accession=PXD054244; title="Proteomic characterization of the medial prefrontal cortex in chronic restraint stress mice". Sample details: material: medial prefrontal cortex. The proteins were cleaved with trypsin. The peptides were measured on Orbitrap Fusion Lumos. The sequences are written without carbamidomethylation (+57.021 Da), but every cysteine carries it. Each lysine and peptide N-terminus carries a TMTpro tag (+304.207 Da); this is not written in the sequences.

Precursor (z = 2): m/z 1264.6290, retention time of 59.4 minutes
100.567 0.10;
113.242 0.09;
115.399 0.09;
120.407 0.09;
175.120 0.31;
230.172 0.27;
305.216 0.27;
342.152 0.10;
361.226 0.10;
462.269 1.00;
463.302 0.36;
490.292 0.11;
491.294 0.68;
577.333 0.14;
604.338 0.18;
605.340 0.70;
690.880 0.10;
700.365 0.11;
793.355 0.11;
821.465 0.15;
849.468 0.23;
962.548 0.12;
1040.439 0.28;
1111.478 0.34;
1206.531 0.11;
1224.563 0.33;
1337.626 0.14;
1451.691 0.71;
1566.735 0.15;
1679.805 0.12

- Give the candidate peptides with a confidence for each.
  WNPFIDNIIASCSEDTSVR
Chance of being right: 0.99

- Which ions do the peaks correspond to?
  175.12 [y_1]; 305.22 [tag ion]; 361.23 [y_3]; 462.27 [y_4]; 463.30 [a_1]; 491.29 [b_1]; 605.34 [b_2]; 821.47 [a_4]; 849.47 [b_4]; 962.55 [b_5]; 1040.44 [y_9]; 1111.48 [y_10]; 1224.56 [y_11]; 1451.69 [y_13]; 1566.74 [y_14]; 1679.81 [y_15]

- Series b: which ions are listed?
  b1, b2, b4 and b5.

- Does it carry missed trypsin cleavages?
  None were missed.

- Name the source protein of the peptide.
  Coronin-2B (Coro2b, Q8BH44), residues 95 to 113.